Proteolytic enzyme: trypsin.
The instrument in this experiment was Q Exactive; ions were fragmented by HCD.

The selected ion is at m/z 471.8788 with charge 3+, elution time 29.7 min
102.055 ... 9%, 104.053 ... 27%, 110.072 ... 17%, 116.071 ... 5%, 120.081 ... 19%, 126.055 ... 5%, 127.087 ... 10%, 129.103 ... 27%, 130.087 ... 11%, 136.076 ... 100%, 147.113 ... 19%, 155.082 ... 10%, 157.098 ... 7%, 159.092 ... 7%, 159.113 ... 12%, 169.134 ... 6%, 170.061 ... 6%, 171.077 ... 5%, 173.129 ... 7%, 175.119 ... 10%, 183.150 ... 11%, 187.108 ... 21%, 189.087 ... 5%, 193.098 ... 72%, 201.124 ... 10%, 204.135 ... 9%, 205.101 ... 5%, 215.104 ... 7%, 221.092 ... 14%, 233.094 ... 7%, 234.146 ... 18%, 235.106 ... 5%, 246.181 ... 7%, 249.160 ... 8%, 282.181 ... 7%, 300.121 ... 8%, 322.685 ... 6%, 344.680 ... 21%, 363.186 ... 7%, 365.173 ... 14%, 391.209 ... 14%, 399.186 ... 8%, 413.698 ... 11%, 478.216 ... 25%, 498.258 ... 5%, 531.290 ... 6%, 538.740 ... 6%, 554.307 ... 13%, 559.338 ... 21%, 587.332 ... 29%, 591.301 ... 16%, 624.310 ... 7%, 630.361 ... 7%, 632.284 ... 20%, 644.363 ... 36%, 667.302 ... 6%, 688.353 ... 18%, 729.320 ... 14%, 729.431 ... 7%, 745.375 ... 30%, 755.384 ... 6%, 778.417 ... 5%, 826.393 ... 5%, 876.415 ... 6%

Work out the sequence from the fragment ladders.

From precursor m/z 471.8788 and charge 3+, the neutral mass comes to 1412.615 Da.

For the y series, read from the C-terminus and start from water plus a proton (19.018):
y1 147.113: +128.095 = K
y2 234.146: +87.033 = S
y3 363.186: +129.040 = E
y4 478.216: +115.030 = D
y5 591.301: +113.085 = L/I
y6 688.353: +97.052 = P
y7 745.375: +57.022 = G
y8 876.415: +131.040 = M
What is left from the last y ion to MH+: 537.21 = a gap that this step does not resolve

Reading, N- to C-terminus: [537.21 Da]MGPLDESK (unresolved stretches are given as masses). L = Leu or Ile.

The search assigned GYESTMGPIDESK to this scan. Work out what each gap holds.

- GYEST: calculated 537.207, observed 537.21
Total: 1412.613 Da calculated, 1412.615 Da from the precursor.

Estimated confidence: confident
Assigned peaks:
* 147.113 = y1
* 234.146 = y2
* 363.186 = y3
* 478.216 = y4
* 591.301 = y5
* 688.353 = y6
* 344.680 = y6^2
* 745.375 = y7
* 876.415 = y8
* 221.092 = b2
* 129.103 = y1-H2O
* 130.087 = y1-NH3
* 193.098 = a2
* 127.087 = int(GP-CO)
* 155.082 = int(GP)
* 171.077 = int(ST-H2O)
* 189.087 = int(ST)
* 102.055 = imm(E)
* 104.053 = imm(M)
* 136.076 = imm(Y)